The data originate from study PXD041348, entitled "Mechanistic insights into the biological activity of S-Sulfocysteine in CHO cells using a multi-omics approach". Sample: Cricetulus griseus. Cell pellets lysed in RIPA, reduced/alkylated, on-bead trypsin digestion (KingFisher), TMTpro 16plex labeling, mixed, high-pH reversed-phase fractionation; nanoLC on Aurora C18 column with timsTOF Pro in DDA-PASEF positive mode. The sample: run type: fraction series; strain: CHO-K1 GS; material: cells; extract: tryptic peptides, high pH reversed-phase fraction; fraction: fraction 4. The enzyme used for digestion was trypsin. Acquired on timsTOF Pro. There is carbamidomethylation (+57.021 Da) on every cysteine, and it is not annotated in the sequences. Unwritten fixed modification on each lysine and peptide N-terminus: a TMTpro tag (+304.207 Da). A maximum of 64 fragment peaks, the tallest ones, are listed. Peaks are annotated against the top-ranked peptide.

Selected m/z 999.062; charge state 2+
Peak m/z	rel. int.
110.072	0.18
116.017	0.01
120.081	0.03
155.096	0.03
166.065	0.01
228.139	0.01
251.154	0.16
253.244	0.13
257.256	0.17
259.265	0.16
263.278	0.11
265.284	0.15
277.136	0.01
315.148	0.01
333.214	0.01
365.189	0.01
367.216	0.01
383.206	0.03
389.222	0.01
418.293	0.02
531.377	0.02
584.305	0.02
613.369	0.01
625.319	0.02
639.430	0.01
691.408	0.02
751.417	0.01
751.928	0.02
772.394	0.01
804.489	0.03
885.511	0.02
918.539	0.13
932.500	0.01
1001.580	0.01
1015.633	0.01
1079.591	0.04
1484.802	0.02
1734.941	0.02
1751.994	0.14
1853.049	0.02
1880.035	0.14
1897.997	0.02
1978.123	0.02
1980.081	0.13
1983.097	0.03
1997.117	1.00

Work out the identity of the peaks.
110.072 is H immonium, 120.081 is F immonium, 365.189 is y3-H2O+, 383.206 is y3+, 418.293 is b1+, 531.377 is b2+, 584.305 is internal-PPLFE, 625.319 is y5+, 691.408 is b3+, 772.394 is y6+, 804.489 is b4+, 918.539 is b5+, 1079.591 is y9+, 1484.802 is b10-NH3+, 1734.941 is b12-NH3+, 1751.994 is b12+, 1880.035 is b13+, 1997.117 is precursor+

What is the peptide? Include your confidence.
LLCINPPLFEIHQV
Conf.: 99%

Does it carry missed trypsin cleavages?
No site was missed.